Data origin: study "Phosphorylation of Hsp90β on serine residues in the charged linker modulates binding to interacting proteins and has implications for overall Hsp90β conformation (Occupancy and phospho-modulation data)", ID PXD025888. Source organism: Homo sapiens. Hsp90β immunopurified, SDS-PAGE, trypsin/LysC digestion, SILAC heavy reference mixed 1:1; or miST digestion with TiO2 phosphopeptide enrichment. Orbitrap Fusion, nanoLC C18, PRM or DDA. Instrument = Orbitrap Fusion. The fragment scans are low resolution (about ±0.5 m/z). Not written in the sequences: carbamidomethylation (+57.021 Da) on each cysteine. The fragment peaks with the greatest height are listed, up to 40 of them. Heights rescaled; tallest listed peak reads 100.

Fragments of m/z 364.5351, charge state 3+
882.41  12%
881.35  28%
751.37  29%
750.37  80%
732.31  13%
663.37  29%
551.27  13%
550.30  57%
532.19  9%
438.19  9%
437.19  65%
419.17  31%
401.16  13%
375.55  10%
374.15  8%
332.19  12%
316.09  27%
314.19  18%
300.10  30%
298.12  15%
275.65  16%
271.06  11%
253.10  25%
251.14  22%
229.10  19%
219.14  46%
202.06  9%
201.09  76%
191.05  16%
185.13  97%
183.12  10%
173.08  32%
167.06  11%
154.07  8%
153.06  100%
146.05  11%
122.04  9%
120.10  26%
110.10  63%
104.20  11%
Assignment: LPMSLLHDR[Label:13C(6)15N(4)] (confidence 0.99)
Mods: a heavy SILAC label on R9 | Formula: C41[13C]6H80N10[15N]4O13S | Share of listed intensity explained: 61% | Taxon: Homo sapiens
Ions assigned:
110.10: immonium H
167.06: y1-H2O
183.12: a2
185.13: y1
219.14: y3 2+
251.14: y6 3+
275.65: y4 2+
300.10: y2
314.19: a3
332.19: y5 2+
375.55: y6 2+
419.17: y3-H2O
437.19: y3
438.19: y3 iso1
550.30: y4
551.27: y4 iso1
663.37: y5
750.37: y6
751.37: y6 iso1
881.35: y7
882.41: y7 iso1